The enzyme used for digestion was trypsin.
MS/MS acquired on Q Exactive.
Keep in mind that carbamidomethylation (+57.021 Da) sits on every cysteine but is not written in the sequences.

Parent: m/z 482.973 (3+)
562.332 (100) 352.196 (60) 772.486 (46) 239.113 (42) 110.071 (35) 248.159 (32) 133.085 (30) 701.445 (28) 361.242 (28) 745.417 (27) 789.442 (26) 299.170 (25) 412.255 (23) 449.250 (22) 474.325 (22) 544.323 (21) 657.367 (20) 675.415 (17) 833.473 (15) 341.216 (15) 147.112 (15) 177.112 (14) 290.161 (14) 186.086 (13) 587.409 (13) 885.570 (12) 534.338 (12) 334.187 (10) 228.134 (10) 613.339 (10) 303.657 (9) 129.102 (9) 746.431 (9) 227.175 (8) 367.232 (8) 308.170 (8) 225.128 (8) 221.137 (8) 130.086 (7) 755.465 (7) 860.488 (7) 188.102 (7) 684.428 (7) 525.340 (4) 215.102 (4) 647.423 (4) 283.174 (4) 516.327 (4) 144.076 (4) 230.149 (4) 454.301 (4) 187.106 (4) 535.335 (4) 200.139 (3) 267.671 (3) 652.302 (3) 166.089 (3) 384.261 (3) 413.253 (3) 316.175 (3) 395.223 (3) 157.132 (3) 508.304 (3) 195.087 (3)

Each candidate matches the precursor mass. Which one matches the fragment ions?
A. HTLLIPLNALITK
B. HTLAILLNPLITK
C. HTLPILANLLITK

C fits best.

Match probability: 99%
Assignments: imm H at 110.071, y1-H2O at 129.102, y1-NH3 at 130.086, y1 at 147.112, int. AN at 186.086, int. NL-CO at 200.139, b4^2+ at 225.128, int. IL at 227.175, int. NL at 228.134, y2-H2O at 230.149, b2 at 239.113, y2 at 248.159, int. LAN at 299.170, b3-H2O at 334.187, int. NLL at 341.216, b3 at 352.196, y3 at 361.242, int. ILAN at 412.255, b4 at 449.250, int. NLLI at 454.301, y4 at 474.325, a5 at 534.338, b5-H2O at 544.323, b5 at 562.332, y5 at 587.409, a6 at 647.423, b6 at 675.415, y6-NH3 at 684.428, y6 at 701.445, y7-NH3 at 755.465, y7 at 772.486, b8 at 860.488, y8 at 885.570